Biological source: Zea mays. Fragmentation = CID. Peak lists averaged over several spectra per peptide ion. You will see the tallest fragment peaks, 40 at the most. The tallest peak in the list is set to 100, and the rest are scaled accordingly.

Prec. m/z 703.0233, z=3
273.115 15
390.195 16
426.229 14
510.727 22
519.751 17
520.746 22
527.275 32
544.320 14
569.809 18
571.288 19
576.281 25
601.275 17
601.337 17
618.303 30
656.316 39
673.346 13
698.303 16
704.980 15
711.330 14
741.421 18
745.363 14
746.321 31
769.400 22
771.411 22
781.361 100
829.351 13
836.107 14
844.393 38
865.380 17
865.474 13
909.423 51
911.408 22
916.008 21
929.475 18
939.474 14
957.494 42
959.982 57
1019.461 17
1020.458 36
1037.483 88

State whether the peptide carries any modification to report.
No modifications to list.

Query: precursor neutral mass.
A neutral mass of 2106.048 Da follows from (m/z − 1.00728) × 3.

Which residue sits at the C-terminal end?
The residue is lysine (K).

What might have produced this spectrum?
TSPAAVTTDLIQQYLDENK [confident]

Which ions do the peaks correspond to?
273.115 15 ?
390.195 16 y3+
426.229 14 ?
510.727 22 y8-NH3++
519.751 17 ?
520.746 22 ?
527.275 32 b6+
544.320 14 ?
569.809 18 ?
571.288 19 ?
576.281 25 ?
601.275 17 y5-NH3+
601.337 17 ?
618.303 30 y5+
656.316 39 ?
673.346 13 ?
698.303 16 ?
704.980 15 ?
711.330 14 ?
741.421 18 ?
745.363 14 ?
746.321 31 ?
769.400 22 ?
771.411 22 ?
781.361 100 y6+
829.351 13 ?
836.107 14 ?
844.393 38 b9+
865.380 17 ?
865.474 13 ?
909.423 51 y7+
911.408 22 ?
916.008 21 ?
929.475 18 a10+
939.474 14 b10-H2O+
957.494 42 b10+
959.982 57 y17++
1019.461 17 y8-H2O+
1020.458 36 y8-NH3+
1037.483 88 y8+

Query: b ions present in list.
b6, b9 and b10.

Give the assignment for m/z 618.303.
m/z 618.303 represents y5+, namely the last 5 residues (LDENK), charge 1+.

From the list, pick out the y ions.
y3, y5, y6, y7, y8 and y17.

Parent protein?
GRF-interacting factor 1 (GIF1, A5HEH4), residues 18 to 36.